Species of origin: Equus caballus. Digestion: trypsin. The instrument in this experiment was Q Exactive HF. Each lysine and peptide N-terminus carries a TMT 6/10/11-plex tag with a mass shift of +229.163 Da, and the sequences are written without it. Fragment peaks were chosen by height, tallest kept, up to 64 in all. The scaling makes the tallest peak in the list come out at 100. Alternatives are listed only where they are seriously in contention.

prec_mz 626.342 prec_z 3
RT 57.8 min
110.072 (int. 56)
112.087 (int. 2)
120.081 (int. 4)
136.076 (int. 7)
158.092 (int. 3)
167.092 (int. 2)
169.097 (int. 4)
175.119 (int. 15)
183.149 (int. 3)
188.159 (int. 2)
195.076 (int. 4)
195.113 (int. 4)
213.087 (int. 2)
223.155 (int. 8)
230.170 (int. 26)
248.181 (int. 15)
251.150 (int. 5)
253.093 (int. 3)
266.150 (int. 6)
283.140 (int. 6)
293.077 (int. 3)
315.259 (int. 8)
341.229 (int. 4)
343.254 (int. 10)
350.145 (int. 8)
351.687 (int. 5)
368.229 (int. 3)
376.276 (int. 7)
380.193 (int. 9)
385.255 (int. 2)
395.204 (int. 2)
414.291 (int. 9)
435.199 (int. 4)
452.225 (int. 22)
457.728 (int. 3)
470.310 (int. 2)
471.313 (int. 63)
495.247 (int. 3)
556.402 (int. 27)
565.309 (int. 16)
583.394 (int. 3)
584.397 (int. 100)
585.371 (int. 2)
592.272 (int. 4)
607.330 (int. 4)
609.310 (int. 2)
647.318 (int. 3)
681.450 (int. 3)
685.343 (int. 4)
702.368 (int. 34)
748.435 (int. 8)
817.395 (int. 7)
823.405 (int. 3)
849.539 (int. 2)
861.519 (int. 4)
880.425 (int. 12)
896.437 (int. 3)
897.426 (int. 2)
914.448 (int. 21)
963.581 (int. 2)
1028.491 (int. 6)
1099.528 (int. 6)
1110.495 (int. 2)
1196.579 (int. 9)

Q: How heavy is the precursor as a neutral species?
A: 1876.004 Da, from (m/z − 1.00728) × 3.

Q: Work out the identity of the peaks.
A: 175.119 = y1; 395.204 = y3; 452.225 = y4; 565.309 = y5; 702.368 = y6; 351.687 = y6++; 817.395 = y7; 914.448 = y8; 457.728 = y8++; 1028.491 = y9; 1099.528 = y10; 1196.579 = y11; 647.318 = y12++; 343.254 = b1; 414.291 = b2; 471.313 = b3; 584.397 = b4; 681.450 = b5; 849.539 = b7; 963.581 = b8; 158.092 = y1-NH3; 435.199 = y4-NH3; 685.343 = y6-NH3; 896.437 = y8-H2O; 897.426 = y8-NH3; 315.259 = a1; 556.402 = a4; 169.097 = internal PA; 195.113 = internal PP; 213.087 = internal PD; 223.155 = internal HI-CO; 251.150 = internal HI; 253.093 = internal DH; 266.150 = internal PPA; 283.140 = internal PAN; 350.145 = internal PDH; 380.193 = internal PPAN; 592.272 = internal PPANPD; 110.072 = imm(H); 112.087 = imm(R-NH3); 136.076 = imm(Y); 230.170 = whole tag

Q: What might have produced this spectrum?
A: IAGLPPANPDHIGGYR
How sure: 99%
Likely also present: YVDSEGHLYTVPIR, charge 3, m/z 626.66; its peaks: 385.255 = y3; 585.371 = y5; 607.330 = b3; 748.435 = y6; 823.405 = b5; 861.519 = y7; 880.425 = b6